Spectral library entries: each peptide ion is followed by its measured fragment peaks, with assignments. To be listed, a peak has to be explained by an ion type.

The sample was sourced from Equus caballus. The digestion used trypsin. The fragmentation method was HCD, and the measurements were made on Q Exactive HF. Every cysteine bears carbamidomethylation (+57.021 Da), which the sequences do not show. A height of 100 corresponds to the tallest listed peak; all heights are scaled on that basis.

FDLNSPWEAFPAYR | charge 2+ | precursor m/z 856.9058
102.055 9 imm. E
120.081 69 imm. F
136.075 32 imm. Y
141.103 12 int(PA-CO)
158.092 12 y1-NH3
159.091 18 imm. W
169.097 10 int(PA)
175.120 32 y1
200.139 20 int(LN-CO)
201.122 24 int(DL-CO)
202.083 11 int(NS)
228.134 22 int(LN)
229.118 10 int(DL)
235.108 12 a2
245.126 8 int(FP)
263.102 30 b2
376.186 11 b3
413.180 9 int(PWE)
484.220 8 int(PWEA)
489.241 14 y4-NH3
506.272 56 y4
653.340 30 y5
724.379 41 y6
853.418 33 y7
1039.499 23 y8
1136.554 100 y9
1223.583 31 y10
Probability correct: 99%

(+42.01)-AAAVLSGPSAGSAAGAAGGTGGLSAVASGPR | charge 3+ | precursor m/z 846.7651
143.118 25 int(AV-CO)
159.077 9 int(SA)
171.113 8 int(AV)
175.119 16 y1
185.092 36 b2
201.124 9 int(LS)
228.136 10 a3
240.135 11 int(LSG-H2O)
242.151 7 int(AAV)
256.129 100 b3
258.146 12 int(LSG)
272.170 8 y2
285.156 7 y6-NH3^2+
327.204 9 a4
329.194 13 y3
355.198 96 b4
416.228 9 y4
468.282 35 b5
487.264 14 y5
555.315 7 b6
586.332 12 y6
657.370 12 y7
744.403 21 y8
914.508 12 y10
963.979 6 y24^2+
964.485 14 y24^2+ 13C
971.526 21 y11
1072.567 9 y12
1129.605 15 y13
1186.613 31 y14
1257.649 22 y15
1328.692 8 y16
1385.709 20 y17
1456.769 9 y18
Probability correct: 99%

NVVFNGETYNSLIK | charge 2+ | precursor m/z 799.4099
120.081 24 imm. F
129.102 29 y1-H2O
136.075 15 imm. Y
147.112 18 y1
186.124 100 a2
214.119 83 b2
242.186 8 y2-H2O
260.197 8 y2
313.187 40 b3
460.312 7 y4
574.357 10 y5
737.423 10 y6
838.465 17 y7
1024.532 21 y9
1121.545 7 y10-NH3
1138.571 21 y10
1268.621 9 y11-NH3
1285.642 29 y11
1384.699 12 y12
1385.694 13 y12 13C
Probability correct: 99%

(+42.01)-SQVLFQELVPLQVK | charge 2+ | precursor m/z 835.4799
101.071 12 imm. Q
102.055 6 a1
120.081 38 imm. F
129.102 31 y1-H2O
130.086 16 y1-NH3
147.113 18 y1
183.149 7 int(PL-CO)
197.129 8 int(VP)
200.139 9 int(QV-CO)
211.145 7 int(PL)
228.134 6 int(QV)
230.114 9 a2
240.097 53 b2-H2O
246.182 6 y2
258.109 34 b2
261.159 6 int(LF)
329.180 12 a3
339.203 27 int(PLQ)
357.177 89 b3
374.238 7 y3
438.271 16 int(VPLQ)
470.261 42 b4
584.378 100 y5
617.326 17 b5
683.444 15 y6
874.431 16 b7
925.564 8 y8
1053.626 9 y9
1200.699 8 y10
1201.703 10 y10 13C
Probability correct: 99%